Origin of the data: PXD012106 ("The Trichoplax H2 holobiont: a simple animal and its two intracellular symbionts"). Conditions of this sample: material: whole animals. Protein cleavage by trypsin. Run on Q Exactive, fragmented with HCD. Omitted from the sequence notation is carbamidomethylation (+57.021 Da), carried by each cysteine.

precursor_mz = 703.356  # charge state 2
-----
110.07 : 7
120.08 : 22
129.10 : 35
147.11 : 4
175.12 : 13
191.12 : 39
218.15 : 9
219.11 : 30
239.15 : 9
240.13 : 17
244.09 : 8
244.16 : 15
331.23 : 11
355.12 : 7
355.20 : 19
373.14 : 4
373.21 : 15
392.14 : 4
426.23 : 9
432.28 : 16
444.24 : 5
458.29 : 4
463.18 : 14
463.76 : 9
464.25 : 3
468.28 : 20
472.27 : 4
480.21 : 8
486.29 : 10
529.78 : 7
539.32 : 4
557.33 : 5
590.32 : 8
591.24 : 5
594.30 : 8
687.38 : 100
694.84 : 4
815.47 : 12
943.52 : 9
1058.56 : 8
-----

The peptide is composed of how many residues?
Residues: 13.

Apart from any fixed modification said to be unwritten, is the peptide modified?
No.

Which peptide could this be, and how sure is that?
AFEDQKPGTSGLR 99%

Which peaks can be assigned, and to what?
120.08 immonium F, 175.12 y1, 191.12 a2, 219.11 b2, 244.09 DQ internal, 355.12 EDQ-18 internal, 373.14 EDQ internal, 392.14 FED internal, 463.18 b4, 463.76 y9-17^2, 472.27 y9^2, 529.78 y10^2, 590.32 y6, 591.24 b5, 594.30 y11^2, 687.38 y7, 694.84 precursor-17^2, 815.47 y8, 943.52 y9, 1058.56 y10

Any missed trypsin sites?
None present.

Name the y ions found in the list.
y1, y6, y7, y8, y9, y10 and y11.

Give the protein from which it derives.
phosphoglucomutase (alpha-D-glucose-1,6-bisphosphate-dependent) (TRIADDRAFT_29275, B3S4S6, Trichoplax adhaerens), residues 13 to 25.

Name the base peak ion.
The peak at m/z 687.38 comes from y7, that is, the last 7 residues (PGTSGLR), charge 1+.